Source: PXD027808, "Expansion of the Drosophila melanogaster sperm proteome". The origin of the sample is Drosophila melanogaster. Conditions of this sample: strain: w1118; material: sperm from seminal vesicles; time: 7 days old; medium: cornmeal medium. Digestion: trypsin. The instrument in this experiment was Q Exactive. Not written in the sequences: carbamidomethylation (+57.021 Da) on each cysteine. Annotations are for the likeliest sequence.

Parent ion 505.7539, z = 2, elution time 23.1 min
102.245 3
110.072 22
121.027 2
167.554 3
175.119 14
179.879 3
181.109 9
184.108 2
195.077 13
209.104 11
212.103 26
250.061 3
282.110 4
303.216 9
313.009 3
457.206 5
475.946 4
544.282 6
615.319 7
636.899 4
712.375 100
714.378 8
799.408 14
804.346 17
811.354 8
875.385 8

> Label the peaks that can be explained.
y1 175.119, y5 544.282, y6 615.319, y7 712.375, y8 799.408, b2 212.103, b2-NH3 195.077, b3-NH3 282.110, a2 184.108

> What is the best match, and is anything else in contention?
NPSPAGSPQR (0.99)

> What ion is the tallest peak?
m/z 712.375: y7, the last 7 residues (PAGSPQR), charge 1+.

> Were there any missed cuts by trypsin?
None were missed.

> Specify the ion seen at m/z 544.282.
The peak at m/z 544.282 is assigned to y5, which represents the last 5 residues (GSPQR), charge 1+.